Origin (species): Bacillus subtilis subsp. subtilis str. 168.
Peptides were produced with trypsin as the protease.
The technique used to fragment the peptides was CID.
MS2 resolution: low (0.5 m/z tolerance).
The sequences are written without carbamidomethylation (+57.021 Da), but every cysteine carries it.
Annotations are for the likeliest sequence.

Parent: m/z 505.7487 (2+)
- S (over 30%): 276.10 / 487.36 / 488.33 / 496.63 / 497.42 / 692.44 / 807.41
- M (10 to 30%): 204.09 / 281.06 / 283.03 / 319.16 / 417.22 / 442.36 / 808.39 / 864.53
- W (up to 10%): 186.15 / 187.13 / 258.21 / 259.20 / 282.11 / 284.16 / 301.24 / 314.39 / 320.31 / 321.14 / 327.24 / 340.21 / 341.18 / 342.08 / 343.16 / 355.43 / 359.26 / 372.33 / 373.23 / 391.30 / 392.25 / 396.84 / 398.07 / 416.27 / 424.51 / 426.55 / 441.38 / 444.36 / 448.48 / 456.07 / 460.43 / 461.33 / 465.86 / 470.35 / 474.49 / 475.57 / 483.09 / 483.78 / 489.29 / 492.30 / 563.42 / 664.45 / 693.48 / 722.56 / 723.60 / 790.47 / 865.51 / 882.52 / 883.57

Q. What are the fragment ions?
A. {"186.15": "y2-18", "204.09": "y2", "301.24": "y3-18", "319.16": "y3", "373.23": "b3-18", "391.30": "b3", "492.30": "b4", "496.63": "precursor-18^2", "563.42": "b5", "692.44": "b6", "693.48": "b6 13C", "790.47": "b7-17", "807.41": "b7", "808.39": "b7 13C", "864.53": "b8", "865.51": "b8 13C"}

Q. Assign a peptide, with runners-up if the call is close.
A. {"RSFTAEDGK": "confident, 99%"}

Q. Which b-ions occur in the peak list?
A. b3, b4, b5, b6, b7 and b8.

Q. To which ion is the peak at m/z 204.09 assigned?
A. Ion: y2. m/z: 204.09. Corresponds to the last 2 residues (GK), charge 1+.

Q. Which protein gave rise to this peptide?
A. Cell wall-associated protease (wprA, P54423), residues 106 to 114.